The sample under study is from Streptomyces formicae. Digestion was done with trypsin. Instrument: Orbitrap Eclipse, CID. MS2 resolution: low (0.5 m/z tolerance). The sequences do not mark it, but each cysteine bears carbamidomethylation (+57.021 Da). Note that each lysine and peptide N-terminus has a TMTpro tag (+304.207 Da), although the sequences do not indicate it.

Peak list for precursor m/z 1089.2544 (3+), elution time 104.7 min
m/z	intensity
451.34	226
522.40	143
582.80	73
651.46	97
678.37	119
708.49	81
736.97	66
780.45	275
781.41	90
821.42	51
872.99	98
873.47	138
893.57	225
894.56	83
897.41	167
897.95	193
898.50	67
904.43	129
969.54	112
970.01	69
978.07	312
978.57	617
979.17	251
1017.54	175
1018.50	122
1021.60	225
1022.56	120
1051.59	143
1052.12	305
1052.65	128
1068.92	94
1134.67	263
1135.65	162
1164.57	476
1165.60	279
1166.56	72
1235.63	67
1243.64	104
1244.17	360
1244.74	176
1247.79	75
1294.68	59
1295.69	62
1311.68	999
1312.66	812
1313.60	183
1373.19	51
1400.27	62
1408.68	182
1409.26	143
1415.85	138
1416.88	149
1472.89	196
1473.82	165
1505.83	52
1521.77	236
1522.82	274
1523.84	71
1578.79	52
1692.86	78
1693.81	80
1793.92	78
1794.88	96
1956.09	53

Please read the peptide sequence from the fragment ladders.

For precursor m/z 1089.2544 and charge 3+: neutral mass 3264.741 Da.

y series, read from the C-terminus, beginning at water plus a proton (19.018):
y1 451.34: +432.32 = K(+304.21)
y2 522.40: +71.06 = A
y3 651.46: +129.06 = E
y4 780.45: +128.99 = E
y5 893.57: +113.12 = L/I
y6 1021.60: +128.03 = Q
y7 1134.67: +113.07 = L/I
y8 1247.79: +113.12 = L/I
y10 1415.85: +168.06 = a gap that could be A + P
y11 1472.89: +57.04 = G
Difference between MH+ and the last y ion: 1792.86 = residues not identified by this step

From a start of one proton (1.007), the b ions read from the N-terminal end:
b ion 678.37: +677.36 = residues not identified by this step
b ion 904.43: +226.06 = a gap that could be E + P, or L/I + L/I
b ion 1017.54: +113.11 = L/I
b ion 1164.57: +147.03 = F
b ion 1311.68: +147.11 = F
b ion 1408.68: +97.00 = P
b ion 1521.77: +113.09 = L/I
b ion 1578.79: +57.02 = G
b ion 1692.86: +114.07 = N
b ion 1793.92: +101.06 = T

The steps fix (677.36 Da)(226.06 Da)LFFPLGNTG(168.06 Da)LLQLEEAK, where a mass stands for residues that they leave open. Read L as L or I.

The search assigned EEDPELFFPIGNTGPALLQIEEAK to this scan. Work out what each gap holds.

Gap 677.36 -> [+304.2071]-EED (677.319)
Gap 226.06 -> PE (226.095)
Gap 168.06 -> PA (168.090)
Calculated mass 3264.742 Da; observed 3264.741 Da.

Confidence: very strong, 99%
Annotated peaks: 451.34 -> y1, 522.40 -> y2, 651.46 -> y3, 780.45 -> y4, 893.57 -> y5, 1021.60 -> y6, 1134.67 -> y7, 1247.79 -> y8, 1415.85 -> y10, 708.49 -> y10++, 1472.89 -> y11, 736.97 -> y11++, 873.47 -> y14++, 978.07 -> y16++, 1051.59 -> y17++, 1416.88 -> y23++, 678.37 -> b3, 904.43 -> b5, 1017.54 -> b6, 1164.57 -> b7, 582.80 -> b7++, 1311.68 -> b8, 1408.68 -> b9, 1521.77 -> b10, 1578.79 -> b11, 1692.86 -> b12, 1793.92 -> b13, 897.95 -> b13++, 1243.64 -> b20++, 1373.19 -> b22++, 969.54 -> y16-NH3++ or y16-H2O++, 781.41 -> y4 isotope, 894.56 -> y5 isotope, 1018.50 -> b6 isotope, 1022.56 -> y6 isotope, 1135.65 -> y7 isotope, 1165.60 -> b7 isotope, 1312.66 -> b8 isotope, 1473.82 -> y11 isotope, 1522.82 -> b10 isotope, 1693.81 -> b12 isotope, 1794.88 -> b13 isotope